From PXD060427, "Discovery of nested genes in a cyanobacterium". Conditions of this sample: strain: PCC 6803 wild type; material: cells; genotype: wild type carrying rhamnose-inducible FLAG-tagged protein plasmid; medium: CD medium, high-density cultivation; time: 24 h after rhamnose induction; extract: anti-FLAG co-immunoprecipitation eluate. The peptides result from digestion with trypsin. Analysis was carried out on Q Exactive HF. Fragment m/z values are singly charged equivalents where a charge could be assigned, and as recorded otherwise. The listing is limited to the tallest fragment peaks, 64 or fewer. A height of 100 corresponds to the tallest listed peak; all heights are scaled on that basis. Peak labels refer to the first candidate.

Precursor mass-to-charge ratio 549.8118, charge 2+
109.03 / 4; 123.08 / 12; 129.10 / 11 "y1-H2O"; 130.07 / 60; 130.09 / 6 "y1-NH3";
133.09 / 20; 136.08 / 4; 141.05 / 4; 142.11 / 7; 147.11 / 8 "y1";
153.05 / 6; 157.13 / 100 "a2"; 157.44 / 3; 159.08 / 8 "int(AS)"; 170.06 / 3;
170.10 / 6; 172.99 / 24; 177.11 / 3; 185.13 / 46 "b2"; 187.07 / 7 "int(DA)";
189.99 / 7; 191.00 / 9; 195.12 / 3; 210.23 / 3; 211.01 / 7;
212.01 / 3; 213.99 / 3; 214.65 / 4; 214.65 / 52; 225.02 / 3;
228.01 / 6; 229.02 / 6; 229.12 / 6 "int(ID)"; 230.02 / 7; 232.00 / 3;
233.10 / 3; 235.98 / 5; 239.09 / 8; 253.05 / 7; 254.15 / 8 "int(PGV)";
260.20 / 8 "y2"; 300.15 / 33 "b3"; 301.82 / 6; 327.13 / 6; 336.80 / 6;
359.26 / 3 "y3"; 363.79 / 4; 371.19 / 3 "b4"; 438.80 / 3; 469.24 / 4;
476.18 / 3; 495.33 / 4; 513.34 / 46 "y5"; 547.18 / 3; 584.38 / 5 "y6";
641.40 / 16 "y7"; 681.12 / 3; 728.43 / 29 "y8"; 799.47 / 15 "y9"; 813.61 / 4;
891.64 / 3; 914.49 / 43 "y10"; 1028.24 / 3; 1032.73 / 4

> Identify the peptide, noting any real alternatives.
1) AIDASGAPGVIK (confidence 0.99)

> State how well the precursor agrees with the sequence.
We calculate m/z 549.8113, so the error is +0.9 ppm.

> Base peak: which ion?
m/z 157.13, ion a2, the first 2 residues (AI), charge 1+, minus CO.